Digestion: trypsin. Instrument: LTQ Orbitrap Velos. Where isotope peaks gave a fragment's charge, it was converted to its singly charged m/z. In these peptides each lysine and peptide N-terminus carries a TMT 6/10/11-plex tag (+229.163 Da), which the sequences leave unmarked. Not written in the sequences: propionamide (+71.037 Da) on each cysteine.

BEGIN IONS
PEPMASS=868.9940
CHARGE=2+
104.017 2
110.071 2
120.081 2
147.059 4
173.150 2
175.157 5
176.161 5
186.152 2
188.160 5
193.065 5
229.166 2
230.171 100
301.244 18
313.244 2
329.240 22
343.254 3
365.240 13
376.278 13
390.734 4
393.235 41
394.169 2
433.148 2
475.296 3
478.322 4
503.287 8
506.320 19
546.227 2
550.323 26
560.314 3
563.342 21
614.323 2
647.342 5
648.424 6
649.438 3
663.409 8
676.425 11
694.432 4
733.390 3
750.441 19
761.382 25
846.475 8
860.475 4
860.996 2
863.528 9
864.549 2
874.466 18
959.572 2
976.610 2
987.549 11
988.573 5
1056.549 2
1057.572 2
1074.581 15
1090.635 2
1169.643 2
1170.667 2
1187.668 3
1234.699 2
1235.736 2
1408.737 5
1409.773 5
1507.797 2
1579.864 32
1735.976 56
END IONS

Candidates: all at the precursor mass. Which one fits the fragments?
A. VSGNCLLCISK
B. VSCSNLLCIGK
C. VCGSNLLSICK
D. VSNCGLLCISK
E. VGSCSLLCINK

Option C, VCGSNLLSICK. Totals of matched b and y ions: 9 for A, 3 for B, 18 for C, 9 for D and 5 for E.

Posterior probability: 99%
Peak identities: 376.278: y1 +K, 550.323: y2 +C, 663.409: y3 +I, 750.441: y4 +S, 863.528: y5 +L, 976.610: y6 +L, 1090.635: y7 +N, 1234.699: y9 +GS, 1408.737: y10 +C, 329.240: b1 +V, 503.287: b2 +C, 560.314: b3 +G, 647.342: b4 +S, 761.382: b5 +N, 874.466: b6 +L, 987.549: b7 +L, 1074.581: b8 +S, 1187.668: b9 +I, 959.572: y6-NH3, 1057.572: b8-NH3, 1169.643: b9-H2O, 301.244: a1, 475.296: a2, 733.390: a5, 846.475: a6, 860.475: precursor-NH3 2+, 433.148: CGSN internal, 230.171: intact tag